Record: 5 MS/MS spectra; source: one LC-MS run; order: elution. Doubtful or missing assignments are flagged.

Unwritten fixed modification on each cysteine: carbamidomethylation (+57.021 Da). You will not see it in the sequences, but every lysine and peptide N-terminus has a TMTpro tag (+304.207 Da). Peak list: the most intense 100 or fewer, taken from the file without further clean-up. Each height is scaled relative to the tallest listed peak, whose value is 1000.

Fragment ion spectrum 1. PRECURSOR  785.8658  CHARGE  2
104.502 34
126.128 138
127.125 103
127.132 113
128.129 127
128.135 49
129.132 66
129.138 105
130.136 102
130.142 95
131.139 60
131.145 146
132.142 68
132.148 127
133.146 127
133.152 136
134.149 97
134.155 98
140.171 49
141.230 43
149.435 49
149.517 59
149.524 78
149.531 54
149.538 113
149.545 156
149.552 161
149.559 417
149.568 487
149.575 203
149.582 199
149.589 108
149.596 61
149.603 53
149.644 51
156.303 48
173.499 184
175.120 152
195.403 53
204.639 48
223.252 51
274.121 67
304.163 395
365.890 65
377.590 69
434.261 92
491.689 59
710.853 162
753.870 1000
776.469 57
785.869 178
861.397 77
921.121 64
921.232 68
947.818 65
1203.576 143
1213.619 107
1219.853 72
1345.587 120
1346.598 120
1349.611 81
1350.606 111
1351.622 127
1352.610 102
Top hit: no peptide assigned

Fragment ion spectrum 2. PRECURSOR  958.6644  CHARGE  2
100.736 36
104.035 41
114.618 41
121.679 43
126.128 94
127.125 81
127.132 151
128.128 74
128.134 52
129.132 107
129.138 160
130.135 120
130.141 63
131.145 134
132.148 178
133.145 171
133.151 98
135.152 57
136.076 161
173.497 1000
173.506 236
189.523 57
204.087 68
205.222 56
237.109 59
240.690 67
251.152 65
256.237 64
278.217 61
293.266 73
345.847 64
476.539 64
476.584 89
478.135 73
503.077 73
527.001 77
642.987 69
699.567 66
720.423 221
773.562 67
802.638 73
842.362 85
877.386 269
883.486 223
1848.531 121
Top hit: none found

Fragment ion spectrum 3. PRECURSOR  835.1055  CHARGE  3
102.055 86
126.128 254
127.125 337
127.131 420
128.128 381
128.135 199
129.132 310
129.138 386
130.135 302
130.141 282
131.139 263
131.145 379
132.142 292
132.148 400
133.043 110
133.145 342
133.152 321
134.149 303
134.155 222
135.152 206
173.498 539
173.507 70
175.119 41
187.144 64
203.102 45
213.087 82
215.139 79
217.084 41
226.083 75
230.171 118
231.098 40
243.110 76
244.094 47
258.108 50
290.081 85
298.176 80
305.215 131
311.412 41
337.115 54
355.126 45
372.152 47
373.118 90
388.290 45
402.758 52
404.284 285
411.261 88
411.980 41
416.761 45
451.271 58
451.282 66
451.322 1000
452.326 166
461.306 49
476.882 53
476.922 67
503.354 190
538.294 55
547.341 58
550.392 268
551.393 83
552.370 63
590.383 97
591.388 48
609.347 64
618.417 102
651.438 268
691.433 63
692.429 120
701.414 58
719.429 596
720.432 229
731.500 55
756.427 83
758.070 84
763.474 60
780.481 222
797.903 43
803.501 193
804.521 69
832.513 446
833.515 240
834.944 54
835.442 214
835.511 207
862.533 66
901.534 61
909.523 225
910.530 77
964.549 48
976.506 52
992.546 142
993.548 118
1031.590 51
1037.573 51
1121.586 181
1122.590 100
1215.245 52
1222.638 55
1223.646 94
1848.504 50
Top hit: none found

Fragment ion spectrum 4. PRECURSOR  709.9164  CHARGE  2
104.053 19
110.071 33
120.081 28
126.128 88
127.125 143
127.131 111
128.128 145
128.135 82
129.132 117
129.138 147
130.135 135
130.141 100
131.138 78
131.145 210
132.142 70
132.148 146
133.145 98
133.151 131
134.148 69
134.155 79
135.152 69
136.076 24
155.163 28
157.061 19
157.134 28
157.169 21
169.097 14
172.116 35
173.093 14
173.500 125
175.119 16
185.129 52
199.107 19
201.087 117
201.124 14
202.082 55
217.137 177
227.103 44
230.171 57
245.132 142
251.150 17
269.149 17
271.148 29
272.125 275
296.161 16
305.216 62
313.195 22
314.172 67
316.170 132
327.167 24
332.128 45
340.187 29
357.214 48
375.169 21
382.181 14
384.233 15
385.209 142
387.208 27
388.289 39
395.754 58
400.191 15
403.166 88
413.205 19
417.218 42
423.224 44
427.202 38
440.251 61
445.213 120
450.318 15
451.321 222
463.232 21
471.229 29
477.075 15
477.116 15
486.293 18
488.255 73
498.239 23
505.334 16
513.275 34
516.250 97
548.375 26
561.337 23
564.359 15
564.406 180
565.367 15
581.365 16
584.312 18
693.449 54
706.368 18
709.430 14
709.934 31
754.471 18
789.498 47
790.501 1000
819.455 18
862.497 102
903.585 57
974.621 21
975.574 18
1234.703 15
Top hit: unknown

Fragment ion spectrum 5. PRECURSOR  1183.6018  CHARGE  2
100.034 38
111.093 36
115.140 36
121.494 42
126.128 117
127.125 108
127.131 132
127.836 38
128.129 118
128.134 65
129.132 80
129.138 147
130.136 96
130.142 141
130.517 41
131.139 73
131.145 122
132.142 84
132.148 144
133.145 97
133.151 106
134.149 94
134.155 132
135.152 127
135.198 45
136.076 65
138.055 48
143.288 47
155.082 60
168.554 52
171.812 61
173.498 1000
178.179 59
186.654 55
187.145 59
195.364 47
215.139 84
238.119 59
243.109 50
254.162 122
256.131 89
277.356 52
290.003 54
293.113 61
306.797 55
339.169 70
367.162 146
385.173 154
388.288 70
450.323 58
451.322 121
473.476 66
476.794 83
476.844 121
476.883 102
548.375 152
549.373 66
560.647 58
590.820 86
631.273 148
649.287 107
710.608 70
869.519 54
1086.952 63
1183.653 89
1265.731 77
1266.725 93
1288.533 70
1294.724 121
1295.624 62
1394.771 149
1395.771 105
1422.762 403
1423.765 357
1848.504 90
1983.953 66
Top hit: unknown

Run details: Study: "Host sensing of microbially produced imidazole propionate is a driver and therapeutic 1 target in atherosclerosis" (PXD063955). Taxonomy: Mus musculus. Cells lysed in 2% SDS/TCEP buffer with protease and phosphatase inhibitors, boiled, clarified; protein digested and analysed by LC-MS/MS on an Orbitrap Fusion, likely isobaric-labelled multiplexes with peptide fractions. Proteolysis: trypsin. MS/MS on Orbitrap Fusion, fragmentation by HCD.